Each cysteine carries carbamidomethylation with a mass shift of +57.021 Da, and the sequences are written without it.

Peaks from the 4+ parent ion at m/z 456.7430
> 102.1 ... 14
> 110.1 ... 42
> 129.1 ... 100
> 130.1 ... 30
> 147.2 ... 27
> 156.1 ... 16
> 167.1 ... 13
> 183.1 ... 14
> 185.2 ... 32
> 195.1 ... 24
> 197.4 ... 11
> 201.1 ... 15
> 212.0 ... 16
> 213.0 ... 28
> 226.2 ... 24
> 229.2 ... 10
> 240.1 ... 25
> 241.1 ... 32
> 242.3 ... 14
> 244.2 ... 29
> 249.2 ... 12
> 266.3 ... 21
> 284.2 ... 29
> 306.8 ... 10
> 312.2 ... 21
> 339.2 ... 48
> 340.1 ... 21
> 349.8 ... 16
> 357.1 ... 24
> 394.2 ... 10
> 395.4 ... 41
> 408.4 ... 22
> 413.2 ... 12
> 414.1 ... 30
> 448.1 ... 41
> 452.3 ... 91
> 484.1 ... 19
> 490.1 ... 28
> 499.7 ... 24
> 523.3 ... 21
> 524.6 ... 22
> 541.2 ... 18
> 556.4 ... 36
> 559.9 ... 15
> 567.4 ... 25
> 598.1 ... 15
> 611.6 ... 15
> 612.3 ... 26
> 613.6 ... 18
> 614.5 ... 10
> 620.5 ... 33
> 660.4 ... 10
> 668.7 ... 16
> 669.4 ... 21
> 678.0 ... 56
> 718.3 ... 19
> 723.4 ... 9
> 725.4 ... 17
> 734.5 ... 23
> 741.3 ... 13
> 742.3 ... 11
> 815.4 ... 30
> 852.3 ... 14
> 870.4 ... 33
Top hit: QEVIDKLKEEAEQHK
Posterior probability: 0.99
Mods: none | Monoisotopic mass: 1822.9425 Da | Explained intensity: 43% | Bonds covered: 11 of 14 | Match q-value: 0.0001 | Precursor neutral mass: 1822.943 Da | Residues the ladder does not order: Q1-V3, E12-Q13
Peaks accounted for: 147.2 -> y1, 284.2 -> y2, 541.2 -> y4, 612.3 -> y5, 306.8 -> y5(2+), 741.3 -> y6, 870.4 -> y7, 499.7 -> y8(2+), 556.4 -> y9(2+), 620.5 -> y10(2+), 678.0 -> y11(2+), 734.5 -> y12(2+), 357.1 -> b3, 129.1 -> y1-H2O, 394.2 -> y3-H2O, 723.4 -> y6-H2O, 240.1 -> b2-H2O, 241.1 -> b2-NH3, 339.2 -> b3-H2O, 414.1 -> b7(2+) or y10(3+), 523.3 -> y4-H2O or y13(3+), 110.1 -> imm(H)

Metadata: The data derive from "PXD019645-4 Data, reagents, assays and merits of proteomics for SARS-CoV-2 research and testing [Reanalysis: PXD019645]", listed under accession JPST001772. Proteolysis: trypsin. Instrument of acquisition: Orbitrap Fusion Lumos. Expect fragment mass errors of up to 0.5 m/z.